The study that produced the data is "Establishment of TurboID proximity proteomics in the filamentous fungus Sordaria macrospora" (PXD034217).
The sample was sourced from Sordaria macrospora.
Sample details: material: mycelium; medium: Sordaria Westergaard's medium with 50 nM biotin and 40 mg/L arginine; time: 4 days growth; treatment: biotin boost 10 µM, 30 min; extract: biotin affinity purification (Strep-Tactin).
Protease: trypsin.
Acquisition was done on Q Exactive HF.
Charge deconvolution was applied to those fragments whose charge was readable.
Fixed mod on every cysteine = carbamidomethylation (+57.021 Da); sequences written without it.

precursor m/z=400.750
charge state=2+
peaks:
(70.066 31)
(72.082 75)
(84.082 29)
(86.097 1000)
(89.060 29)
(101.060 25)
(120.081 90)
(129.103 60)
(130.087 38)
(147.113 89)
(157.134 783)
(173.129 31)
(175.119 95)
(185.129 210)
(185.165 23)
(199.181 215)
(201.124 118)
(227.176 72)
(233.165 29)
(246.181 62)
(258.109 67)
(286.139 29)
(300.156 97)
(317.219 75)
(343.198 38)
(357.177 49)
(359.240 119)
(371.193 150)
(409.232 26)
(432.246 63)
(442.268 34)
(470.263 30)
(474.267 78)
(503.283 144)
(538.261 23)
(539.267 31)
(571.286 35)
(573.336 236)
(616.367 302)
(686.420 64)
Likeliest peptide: AILADAVK
Chance of being right: 99%
PTMs: none | Molecular formula: C36H65N9O11 | Theoretical neutral mass: 799.4804 Da | Protein's organism: Sordaria macrospora | Measured neutral mass: 799.485 Da | Cleavage: one end was not made by the enzyme | Order not shown by the fragments: A1-I2
Peak annotations: 147.11 is y1 | 246.18 is y2 | 317.22 is y3 | 432.25 is y4 | 503.28 is y5 | 616.37 is y6 | 185.13 is b2 | 129.10 is y1-H2O | 130.09 is y1-NH3 | 157.13 is a2 | 199.18 is internal IL-CO | 227.18 is internal IL | 258.11 is internal ADA | 286.14 is internal DAV | 300.16 is internal LAD | 357.18 is internal ADAV | 371.19 is internal LADA | 72.08 is immonium V | 84.08 is immonium K-NH3 | 86.10 is immonium L/I